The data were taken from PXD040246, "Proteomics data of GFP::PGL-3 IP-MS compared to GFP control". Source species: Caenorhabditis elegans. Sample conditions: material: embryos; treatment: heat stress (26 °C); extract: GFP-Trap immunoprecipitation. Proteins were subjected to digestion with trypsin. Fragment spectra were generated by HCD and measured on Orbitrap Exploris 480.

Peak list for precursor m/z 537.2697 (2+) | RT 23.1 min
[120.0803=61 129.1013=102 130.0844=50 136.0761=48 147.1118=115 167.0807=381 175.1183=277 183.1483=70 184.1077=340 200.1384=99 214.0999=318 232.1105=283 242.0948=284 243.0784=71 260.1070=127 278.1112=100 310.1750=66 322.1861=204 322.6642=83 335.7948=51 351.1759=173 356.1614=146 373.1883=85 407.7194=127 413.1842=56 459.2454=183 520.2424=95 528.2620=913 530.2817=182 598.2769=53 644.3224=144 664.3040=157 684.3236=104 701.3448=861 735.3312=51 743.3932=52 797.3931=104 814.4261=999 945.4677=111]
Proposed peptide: QMLGNAHFR (confident)
Modified residues: none; Bonds covered: 8 of 8; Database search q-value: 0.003; Protein match: Large ribosomal subunit protein eL13 (rpl-13, P91128); Taxon: Caenorhabditis elegans; Specificity: one end was not made by the enzyme; Order not fixed by the main ion series: none
Explained peaks: 120.0803 is Imm-F, 175.1183 is y1+, 232.1105 is a2+, 242.0948 is b2-H2O+, 243.0784 is b2-NH3+, 260.1070 is b2+, 322.1861 is y2+, 322.6642 is y5++, 351.1759 is y6++, 356.1614 is b3-NH3+, 373.1883 is b3+, 407.7194 is y7++, 413.1842 is b4-NH3+, 459.2454 is y3+, 528.2620 is precursor-H2O++, 530.2817 is y4+, 644.3224 is y5+, 684.3236 is y6-NH3+, 701.3448 is y6+, 797.3931 is y7-NH3+, 814.4261 is y7+, 945.4677 is y8+